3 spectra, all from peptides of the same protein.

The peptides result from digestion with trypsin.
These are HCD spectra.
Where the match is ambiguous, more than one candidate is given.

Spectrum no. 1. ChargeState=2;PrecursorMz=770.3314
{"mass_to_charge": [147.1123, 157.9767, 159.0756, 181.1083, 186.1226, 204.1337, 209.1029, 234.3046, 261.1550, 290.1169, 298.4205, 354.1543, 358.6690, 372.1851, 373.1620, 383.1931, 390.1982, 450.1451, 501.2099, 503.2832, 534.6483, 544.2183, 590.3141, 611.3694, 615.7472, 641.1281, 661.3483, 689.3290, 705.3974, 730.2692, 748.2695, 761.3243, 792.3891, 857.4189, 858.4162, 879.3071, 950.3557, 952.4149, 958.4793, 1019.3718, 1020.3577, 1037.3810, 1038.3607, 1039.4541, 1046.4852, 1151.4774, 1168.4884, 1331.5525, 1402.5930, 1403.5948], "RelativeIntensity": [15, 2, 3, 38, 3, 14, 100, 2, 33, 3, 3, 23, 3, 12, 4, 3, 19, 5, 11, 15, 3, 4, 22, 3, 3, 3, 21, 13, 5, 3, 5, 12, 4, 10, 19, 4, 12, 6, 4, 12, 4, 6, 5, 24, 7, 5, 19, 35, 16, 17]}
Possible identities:
1) HAYESC(cam)MASLEGGK | high
Peak assignments:
ion	m/z
y1	147.1123
y2	204.1337
y3	261.1550
y4	390.1982
y5	503.2832
y6	590.3141
y7	661.3483
y8	792.3891
y9	952.4149
y10	1039.4541
y11	1168.4884
y12	1331.5525
y13	1402.5930
b2	209.1029
b4	501.2099
b6	748.2695
b7	879.3071
b8	950.3557
b9	1037.3810
y2-H2O	186.1226
y4-H2O	372.1851
y11-NH3	1151.4774
b3-H2O	354.1543
b6-H2O	730.2692
b9-H2O	1019.3718
a2	181.1083
precursor-H2O 2+	761.3243
internal AS	159.0756
internal MAS	290.1169
internal SC(cam)MA	450.1451
y13 M+1	1403.5948

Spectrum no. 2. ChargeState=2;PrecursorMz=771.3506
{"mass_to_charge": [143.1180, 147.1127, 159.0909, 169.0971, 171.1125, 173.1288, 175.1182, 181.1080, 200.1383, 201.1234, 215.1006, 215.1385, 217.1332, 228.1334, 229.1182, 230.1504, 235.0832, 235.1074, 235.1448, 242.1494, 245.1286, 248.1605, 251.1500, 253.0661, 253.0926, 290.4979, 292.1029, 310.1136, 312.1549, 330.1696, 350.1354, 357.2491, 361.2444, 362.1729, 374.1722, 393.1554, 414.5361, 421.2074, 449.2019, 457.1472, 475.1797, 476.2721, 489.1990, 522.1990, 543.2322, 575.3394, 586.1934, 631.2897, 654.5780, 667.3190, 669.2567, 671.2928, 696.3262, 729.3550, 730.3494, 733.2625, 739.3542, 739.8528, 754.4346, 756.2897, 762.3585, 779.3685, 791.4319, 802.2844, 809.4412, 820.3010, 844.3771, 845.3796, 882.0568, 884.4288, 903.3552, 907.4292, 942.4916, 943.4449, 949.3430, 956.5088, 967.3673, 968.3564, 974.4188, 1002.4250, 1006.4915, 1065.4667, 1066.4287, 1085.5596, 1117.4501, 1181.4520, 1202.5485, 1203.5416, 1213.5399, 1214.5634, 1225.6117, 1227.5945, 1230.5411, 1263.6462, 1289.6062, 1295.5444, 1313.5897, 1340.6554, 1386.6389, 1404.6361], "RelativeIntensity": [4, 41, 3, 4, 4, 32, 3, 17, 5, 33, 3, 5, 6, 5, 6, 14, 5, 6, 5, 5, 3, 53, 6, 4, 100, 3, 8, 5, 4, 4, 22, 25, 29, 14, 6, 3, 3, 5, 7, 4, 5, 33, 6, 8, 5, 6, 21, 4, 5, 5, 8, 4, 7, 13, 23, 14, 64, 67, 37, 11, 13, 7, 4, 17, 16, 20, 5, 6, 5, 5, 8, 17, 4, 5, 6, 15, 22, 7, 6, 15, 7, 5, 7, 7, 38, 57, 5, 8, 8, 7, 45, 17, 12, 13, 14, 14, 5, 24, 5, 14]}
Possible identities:
1) HDGM(ox)EFSFVDLTK | high
Peak assignments:
ion	m/z
y1	147.1127
y2	248.1605
y3	361.2444
y4	476.2721
y5	575.3394
y7	809.4412
y8	956.5088
y9	1085.5596
y11	1289.6062
y12	1404.6361
b2	253.0926
b3	310.1136
b4	457.1472
b5	586.1934
b6	733.2625
b7	820.3010
b8	967.3673
b9	1066.4287
b10	1181.4520
y2-H2O	230.1504
y7-H2O	791.4319
y11-CH4SO	1225.6117
b2-H2O	235.0832
b3-H2O	292.1029
b7-CH4SO	756.2897
b7-H2O	802.2844
b8-H2O	949.3430
b8-H2O 2+	475.1797
b9-CH4SO	1002.4250
b11-CH4SO	1230.5411
precursor-CH4SO 2+	739.3542
internal DL-CO	201.1234
internal VD	215.1006
internal LT	215.1385
internal DL	229.1182
internal FS	235.1074
internal FVD	362.1729
internal SFVD	449.2019
precursor-CH4SO 2+ M+1	739.8528

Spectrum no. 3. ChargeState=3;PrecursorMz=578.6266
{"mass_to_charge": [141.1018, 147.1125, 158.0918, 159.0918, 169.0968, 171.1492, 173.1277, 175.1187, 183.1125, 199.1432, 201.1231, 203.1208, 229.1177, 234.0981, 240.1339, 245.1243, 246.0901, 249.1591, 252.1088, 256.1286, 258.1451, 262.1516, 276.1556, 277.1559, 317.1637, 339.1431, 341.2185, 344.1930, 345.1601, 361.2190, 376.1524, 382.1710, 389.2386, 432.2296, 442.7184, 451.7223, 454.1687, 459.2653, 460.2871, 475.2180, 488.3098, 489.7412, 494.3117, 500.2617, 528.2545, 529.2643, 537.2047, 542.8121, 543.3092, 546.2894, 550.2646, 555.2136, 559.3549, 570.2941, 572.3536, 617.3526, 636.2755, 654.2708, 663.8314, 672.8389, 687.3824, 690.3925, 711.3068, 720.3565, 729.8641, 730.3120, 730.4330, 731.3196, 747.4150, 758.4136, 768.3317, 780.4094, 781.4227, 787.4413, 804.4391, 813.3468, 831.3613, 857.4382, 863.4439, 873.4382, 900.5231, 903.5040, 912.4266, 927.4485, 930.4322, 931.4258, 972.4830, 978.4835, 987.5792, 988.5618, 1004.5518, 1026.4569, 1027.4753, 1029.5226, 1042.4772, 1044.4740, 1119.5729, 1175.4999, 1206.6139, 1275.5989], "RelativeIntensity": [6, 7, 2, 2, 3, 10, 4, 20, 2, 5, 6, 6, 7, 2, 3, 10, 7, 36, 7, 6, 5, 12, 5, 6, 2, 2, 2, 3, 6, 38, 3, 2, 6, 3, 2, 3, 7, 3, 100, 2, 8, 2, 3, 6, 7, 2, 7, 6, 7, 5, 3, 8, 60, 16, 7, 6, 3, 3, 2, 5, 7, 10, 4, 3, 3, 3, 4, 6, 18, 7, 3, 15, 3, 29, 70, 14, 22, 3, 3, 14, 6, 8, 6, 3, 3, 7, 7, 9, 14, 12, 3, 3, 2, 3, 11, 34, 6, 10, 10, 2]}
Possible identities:
1) YIGGHSDTVGGMVVVSR | high
Peak assignments:
ion	m/z
y1	175.1187
y2	262.1516
y3	361.2190
y4	460.2871
y5	559.3549
y6	690.3925
y7	747.4150
y8	804.4391
y9	903.5040
y10	1004.5518
y11	1119.5729
y12	1206.6139
b2	277.1559
b5	528.2545
b7	730.3120
b8	831.3613
b9	930.4322
b11	1044.4740
b12	1175.4999
y1-NH3	158.0918
y2-NH3	245.1243
y3-NH3	344.1930
y13-NH3 2+	663.8314
y15-H2O 2+	720.3565
b8-H2O	813.3468
b9-H2O	912.4266
b11-H2O	1026.4569
a2	249.1591
a5	500.2617
internal VV-CO	171.1492
internal TV-CO	173.1277
internal TV-H2O	183.1125
internal VV	199.1432
internal TV	201.1231
internal TVG-H2O	240.1339
internal GGM	246.0901
internal GGH	252.1088
internal TVG	258.1451
internal GGHS	339.1431
internal VGGM	345.1601

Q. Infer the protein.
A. Cystathionine gamma-synthase (B9G79_00685, A0A1Z3ND33, Bdellovibrio bacteriovorus).

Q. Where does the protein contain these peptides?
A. HAYESCMASLEGGK (57-70), HDGMEFSFVDLTK (115-127), YIGGHSDTVGGMVVVSR (200-216).

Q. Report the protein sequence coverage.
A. 44 out of 384 residues (11%).